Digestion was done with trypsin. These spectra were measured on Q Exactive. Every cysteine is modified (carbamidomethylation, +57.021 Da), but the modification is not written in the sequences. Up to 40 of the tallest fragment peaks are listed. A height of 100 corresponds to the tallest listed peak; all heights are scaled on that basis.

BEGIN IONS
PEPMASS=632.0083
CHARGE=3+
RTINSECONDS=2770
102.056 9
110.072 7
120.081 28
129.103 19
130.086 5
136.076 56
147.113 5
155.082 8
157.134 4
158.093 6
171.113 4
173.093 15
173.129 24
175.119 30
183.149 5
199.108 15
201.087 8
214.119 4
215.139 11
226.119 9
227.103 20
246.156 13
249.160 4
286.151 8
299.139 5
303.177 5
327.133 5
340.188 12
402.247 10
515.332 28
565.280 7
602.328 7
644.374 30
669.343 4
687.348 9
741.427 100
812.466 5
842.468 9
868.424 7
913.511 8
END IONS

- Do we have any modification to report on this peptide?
  No, none to report.

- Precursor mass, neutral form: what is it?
  1893.003 Da = 3 × (m/z − 1.00728).

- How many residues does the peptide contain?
  Length: 16 residues.

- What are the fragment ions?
  175.119: y1 +R | 303.177: y2 +Q | 402.247: y3 +V | 515.332: y4 +I | 644.374: y5 +E | 741.427: y6 +P | 842.468: y7 +T | 913.511: y8 +A | 201.087: b2 +EA | 868.424: b7 | 158.093: y1-NH3 | 286.151: y2-NH3 | 687.348: b6-H2O | 102.056: a1 | 173.093: a2 | 171.113: internal AV | 199.108: internal TP | 214.119: internal VN | 227.103: internal PE | 299.139: internal YY-CO | 327.133: internal YY | 340.188: internal PEI | 136.076: imm(Y)

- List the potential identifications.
  EAVNKYYLATPEIVQR, probability 99%

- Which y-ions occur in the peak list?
  y1, y2, y3, y4, y5, y6, y7 and y8.

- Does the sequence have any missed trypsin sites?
  Cleavage was missed after K5, for a total of 1.